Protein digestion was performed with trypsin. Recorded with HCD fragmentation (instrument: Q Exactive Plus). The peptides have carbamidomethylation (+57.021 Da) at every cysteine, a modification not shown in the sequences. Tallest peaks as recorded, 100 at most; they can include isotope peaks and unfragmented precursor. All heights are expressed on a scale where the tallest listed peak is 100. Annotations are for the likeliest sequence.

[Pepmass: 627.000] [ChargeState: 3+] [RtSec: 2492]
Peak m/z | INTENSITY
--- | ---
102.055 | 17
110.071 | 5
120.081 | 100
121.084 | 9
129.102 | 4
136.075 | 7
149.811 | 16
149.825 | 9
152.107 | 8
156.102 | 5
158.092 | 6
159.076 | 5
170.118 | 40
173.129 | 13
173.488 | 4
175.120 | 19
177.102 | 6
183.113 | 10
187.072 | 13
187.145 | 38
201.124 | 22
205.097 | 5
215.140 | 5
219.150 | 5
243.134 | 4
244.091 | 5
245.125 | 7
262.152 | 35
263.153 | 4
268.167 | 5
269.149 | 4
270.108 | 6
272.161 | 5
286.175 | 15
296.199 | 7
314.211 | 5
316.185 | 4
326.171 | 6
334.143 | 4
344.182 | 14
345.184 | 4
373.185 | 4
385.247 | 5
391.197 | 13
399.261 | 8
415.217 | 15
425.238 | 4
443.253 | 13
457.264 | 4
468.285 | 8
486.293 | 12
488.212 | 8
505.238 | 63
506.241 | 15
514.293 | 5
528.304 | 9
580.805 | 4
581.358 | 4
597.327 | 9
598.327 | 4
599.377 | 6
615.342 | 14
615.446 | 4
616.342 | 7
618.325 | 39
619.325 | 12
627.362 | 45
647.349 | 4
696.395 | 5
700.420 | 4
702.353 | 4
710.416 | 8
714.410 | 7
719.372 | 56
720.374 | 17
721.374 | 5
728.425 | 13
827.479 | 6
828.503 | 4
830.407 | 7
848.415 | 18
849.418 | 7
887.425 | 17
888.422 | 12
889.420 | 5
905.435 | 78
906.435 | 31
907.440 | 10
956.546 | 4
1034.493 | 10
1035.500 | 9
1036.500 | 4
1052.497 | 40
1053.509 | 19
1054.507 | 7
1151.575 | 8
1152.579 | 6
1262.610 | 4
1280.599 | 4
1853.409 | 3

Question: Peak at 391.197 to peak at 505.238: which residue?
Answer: Spacing 114.041 -> asparagine (N), residue mass 114.043.

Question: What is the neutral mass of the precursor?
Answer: 1877.978 Da = 3 × (m/z − 1.00728).

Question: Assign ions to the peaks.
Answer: 175.120 is y1, 262.152 is y2, 391.197 is y3, 505.238 is y4, 618.325 is y5, 719.372 is y6, 848.415 is y7, 905.435 is y8, 1052.497 is y9, 1151.575 is y10, 1280.599 is y11, 201.124 is b2, 314.211 is b3, 385.247 is b4, 599.377 is b5, 728.425 is b6, 827.479 is b7, 580.805 is b10++, 158.092 is y1-NH3, 245.125 is y2-NH3, 373.185 is y3-H2O, 488.212 is y4-NH3, 702.353 is y6-NH3, 830.407 is y7-H2O, 887.425 is y8-H2O, 1034.493 is y9-H2O, 1262.610 is y11-H2O, 183.113 is b2-H2O, 296.199 is b3-H2O, 581.358 is b5-H2O, 710.416 is b6-H2O, 956.546 is b8-H2O, 173.129 is a2, 159.076 is internal GE-CO, 177.102 is internal FG-CO, 187.072 is internal GE, 187.145 is internal TL-CO, 205.097 is internal FG, 215.140 is internal TL, 244.091 is internal NE, 272.161 is internal SLA, 286.175 is internal AK[+86.0368], 326.171 is internal K[+86.0368]E-H2O, 334.143 is internal FGE, 344.182 is internal K[+86.0368]E, 399.261 is internal LAK[+86.0368], 415.217 is internal AK[+86.0368]E, 425.238 is internal K[+86.0368]EV-H2O, 443.253 is internal K[+86.0368]EV, 486.293 is internal SLAK[+86.0368], 514.293 is internal AK[+86.0368]EV, 528.304 is internal LAK[+86.0368]E, 102.055 is imm(E), 120.081 is imm(F), 121.084 is imm(F) isotope, 263.153 is y2 isotope, 345.184 is internal K[+86.0368]E isotope, 506.241 is y4 isotope, 619.325 is y5 isotope, 720.374 is y6 isotope, 721.374 is y6 2nd isotope, 849.418 is y7 isotope, 888.422 is y8-H2O isotope, 889.420 is y8-H2O 2nd isotope, 906.435 is y8 isotope, 907.440 is y8 2nd isotope, 1035.500 is y9-H2O isotope, 1036.500 is y9-H2O 2nd isotope, 1053.509 is y9 isotope, 1054.507 is y9 2nd isotope, 1152.579 is y10 isotope

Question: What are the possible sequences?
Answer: ISLAK[+86.0368]EVFGETLNESR
Certainty: 90%

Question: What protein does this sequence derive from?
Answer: BTB/POZ domain-containing protein KCTD16 (Kctd16, Q5DTY9), residues 198 to 213.

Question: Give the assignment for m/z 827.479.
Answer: The ion b7 gives the peak at m/z 827.479; it corresponds to the first 7 residues (ISLAKEV), charge 1+.